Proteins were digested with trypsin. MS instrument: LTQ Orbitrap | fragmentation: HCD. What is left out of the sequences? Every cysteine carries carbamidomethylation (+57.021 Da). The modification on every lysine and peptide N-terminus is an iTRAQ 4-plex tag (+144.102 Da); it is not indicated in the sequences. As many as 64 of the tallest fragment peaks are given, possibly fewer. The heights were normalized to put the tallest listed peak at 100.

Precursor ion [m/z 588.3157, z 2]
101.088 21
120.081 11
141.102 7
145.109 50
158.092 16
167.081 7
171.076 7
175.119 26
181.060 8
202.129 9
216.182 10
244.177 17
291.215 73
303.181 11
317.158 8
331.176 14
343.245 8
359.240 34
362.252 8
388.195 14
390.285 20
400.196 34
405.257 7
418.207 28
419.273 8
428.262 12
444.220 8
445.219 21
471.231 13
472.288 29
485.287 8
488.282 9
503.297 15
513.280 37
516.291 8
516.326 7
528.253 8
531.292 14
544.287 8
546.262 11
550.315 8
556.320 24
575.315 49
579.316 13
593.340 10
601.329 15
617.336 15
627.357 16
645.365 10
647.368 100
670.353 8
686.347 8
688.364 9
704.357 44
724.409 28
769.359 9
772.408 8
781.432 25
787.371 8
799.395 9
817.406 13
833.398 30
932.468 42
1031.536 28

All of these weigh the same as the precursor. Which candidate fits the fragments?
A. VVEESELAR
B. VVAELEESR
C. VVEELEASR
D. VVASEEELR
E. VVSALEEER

A fits best. Matched b and y ions by option: 13 for A, 6 for B, 9 for C, 5 for D and 5 for E.

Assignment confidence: 0.90
Peaks accounted for: 145.109 (whole tag), 158.092 (y1-NH3), 175.119 (y1), 216.182 (a1), 244.177 (b1), 343.245 (b2), 359.240 (y3), 472.288 (b3), 488.282 (y4), 575.315 (y5), 579.316 (parent-H2O++), 601.329 (b4), 670.353 (b5-H2O), 686.347 (y6-H2O), 688.364 (b5), 704.357 (y6), 799.395 (b6-H2O), 817.406 (b6), 833.398 (y7), 932.468 (y8)